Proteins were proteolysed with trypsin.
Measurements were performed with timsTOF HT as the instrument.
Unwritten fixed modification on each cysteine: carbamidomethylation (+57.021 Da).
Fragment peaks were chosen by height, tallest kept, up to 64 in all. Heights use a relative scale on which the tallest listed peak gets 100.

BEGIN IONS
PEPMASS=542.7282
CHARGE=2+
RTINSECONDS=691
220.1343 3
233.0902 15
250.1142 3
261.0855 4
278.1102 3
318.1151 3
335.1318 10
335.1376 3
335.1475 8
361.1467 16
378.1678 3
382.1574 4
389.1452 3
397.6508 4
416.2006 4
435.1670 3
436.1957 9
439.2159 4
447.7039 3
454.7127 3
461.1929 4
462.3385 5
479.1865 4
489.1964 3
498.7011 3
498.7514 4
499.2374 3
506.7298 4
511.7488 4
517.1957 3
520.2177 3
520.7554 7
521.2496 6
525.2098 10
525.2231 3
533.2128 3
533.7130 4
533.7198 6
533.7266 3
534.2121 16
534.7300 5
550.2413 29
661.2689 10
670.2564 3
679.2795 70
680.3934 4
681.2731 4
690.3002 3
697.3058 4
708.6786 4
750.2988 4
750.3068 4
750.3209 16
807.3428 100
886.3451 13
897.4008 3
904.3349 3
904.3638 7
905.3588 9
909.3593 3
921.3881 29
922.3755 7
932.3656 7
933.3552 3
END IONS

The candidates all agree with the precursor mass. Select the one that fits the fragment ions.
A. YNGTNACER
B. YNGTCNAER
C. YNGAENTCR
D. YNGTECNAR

C, peptide YNGAENTCR.

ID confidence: 0.99
Fragment matches:
250.1142  a2
261.0855  b2-NH3
278.1102  b2
335.1376  b3
335.1475  y2
389.1452  b4-NH3
436.1957  y3
461.1929  y8 2+
517.1957  b5-H2O
533.2128  y4-NH3
533.7198  prec-H2O 2+
534.2121  prec-NH3 2+
550.2413  y4
661.2689  y5-H2O
679.2795  y5
750.3068  b7
750.3209  y6
807.3428  y7
904.3638  y8-NH3
921.3881  y8